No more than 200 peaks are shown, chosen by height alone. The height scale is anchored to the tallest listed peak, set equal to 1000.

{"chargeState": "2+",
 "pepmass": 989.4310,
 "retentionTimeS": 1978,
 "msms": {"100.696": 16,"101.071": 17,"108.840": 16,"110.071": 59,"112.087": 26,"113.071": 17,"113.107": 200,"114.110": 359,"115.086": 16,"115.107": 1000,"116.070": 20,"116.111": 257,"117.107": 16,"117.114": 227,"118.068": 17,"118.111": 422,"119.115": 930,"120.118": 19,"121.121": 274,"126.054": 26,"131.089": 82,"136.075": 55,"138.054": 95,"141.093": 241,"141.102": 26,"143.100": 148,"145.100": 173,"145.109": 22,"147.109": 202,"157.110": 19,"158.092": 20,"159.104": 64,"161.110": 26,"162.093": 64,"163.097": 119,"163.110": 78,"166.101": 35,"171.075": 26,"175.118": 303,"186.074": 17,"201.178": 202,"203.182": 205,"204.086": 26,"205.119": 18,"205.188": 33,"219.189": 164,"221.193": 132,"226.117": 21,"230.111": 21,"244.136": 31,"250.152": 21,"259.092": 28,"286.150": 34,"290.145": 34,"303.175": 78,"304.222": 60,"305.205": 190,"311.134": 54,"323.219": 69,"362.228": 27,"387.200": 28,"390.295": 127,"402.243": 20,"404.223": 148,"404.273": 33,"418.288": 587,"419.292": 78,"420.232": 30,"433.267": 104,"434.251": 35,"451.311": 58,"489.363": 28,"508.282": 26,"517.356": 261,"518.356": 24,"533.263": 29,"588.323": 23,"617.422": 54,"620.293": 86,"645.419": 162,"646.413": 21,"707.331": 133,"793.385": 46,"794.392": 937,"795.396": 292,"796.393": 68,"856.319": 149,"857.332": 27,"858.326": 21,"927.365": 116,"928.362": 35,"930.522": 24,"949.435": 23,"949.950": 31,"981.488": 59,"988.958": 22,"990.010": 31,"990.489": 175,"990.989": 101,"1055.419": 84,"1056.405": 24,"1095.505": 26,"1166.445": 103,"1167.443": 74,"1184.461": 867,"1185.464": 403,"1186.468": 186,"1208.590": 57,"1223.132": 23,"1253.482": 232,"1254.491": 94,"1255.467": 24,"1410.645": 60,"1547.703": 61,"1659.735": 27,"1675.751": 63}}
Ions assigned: 101.071 -> imm(Q); 112.087 -> imm(R-NH3); 113.107 -> reporter ion; 114.110 -> reporter ion; 115.107 -> reporter ion; 116.111 -> reporter ion; 117.107 -> reporter ion; 117.114 -> reporter ion; 118.111 -> reporter ion; 119.115 -> reporter ion; 120.118 -> reporter ion; 121.121 -> reporter ion; 158.092 -> y1-NH3; 175.118 -> y1; 230.111 -> int TQ; 286.150 -> y2-NH3; 303.175 -> y2; 387.200 -> y3-NH3; 390.295 -> a1; 404.223 -> y3; 418.288 -> b1; 419.292 -> b1 isotope; 489.363 -> a2; 517.356 -> b2; 518.356 -> b2 isotope; 533.263 -> y4; 617.422 -> a3; 620.293 -> y5; 645.419 -> b3; 707.331 -> y6; 856.319 -> y7; 927.365 -> y8; 928.362 -> y8 isotope; 1055.419 -> y9; 1166.445 -> y10-H2O; 1167.443 -> y10-H2O isotope; 1184.461 -> y10; 1185.464 -> y10 isotope; 1186.468 -> y10 2nd isotope
Candidate sequences:
* [iTRAQ8plex]-LVQC[Methylthio]EQAC[Methylthio]SSETQR: 90%
Mods: an iTRAQ 8-plex tag on the N-terminus, methylthio (MMTS) blocking on C4 and methylthio (MMTS) blocking on C8
Molecular formula: C70[13C]7H132N23[15N]O28S4
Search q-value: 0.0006
Residues the ladder does not order: none

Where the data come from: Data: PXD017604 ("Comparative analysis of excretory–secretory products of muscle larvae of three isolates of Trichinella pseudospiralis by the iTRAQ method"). The sample derives from Trichinella pseudospiralis. Experimental condition: material: excretory-secretory products of muscle larvae; time: muscle larva stage; isolates mixed: USA, Australia, Russia (2 channels each). The enzyme used for digestion was trypsin. Note that the instrument was Q Exactive.